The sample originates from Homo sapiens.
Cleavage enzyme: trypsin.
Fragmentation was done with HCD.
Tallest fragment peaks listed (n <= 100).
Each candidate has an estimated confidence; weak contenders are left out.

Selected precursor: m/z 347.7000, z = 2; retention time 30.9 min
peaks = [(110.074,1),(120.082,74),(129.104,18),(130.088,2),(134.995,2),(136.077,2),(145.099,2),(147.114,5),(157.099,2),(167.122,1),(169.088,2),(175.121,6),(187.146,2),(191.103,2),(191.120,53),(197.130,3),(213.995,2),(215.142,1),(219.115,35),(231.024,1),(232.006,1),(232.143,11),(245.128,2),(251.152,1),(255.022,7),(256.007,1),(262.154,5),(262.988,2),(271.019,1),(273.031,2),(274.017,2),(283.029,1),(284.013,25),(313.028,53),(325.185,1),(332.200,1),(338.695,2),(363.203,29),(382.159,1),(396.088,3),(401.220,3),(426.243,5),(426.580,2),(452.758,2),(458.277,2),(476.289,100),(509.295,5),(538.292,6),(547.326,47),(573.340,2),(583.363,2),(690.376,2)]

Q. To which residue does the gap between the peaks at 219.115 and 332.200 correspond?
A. The distance between the peaks is 113.085, which fits the residue mass of leucine or isoleucine (L/I), 113.084.

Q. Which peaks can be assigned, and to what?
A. 175.121 is y1, 262.154 is y2, 363.203 is y3, 476.289 is y4, 547.326 is y5, 219.115 is b2, 332.200 is b3, 245.128 is y2-NH3, 458.277 is y4-H2O, 191.120 is a2, 338.695 is p-H2O^2, 187.146 is LT-CO internal, 197.130 is LT-H2O internal, 215.142 is LT internal, 120.082 is immonium F

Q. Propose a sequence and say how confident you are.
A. {"FALTSR": 0.95}

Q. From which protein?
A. Rho guanine nucleotide exchange factor 25 (ARHGEF25, Q86VW2), residues 430 to 435; the same sequence is also encoded elsewhere (other genes: 2).

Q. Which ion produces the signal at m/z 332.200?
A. The identity of the m/z 332.200 peak is b3: the first 3 residues (FAL), charge 1+.

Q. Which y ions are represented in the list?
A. y1, y2, y3, y4 and y5.

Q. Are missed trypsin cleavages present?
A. Zero missed sites.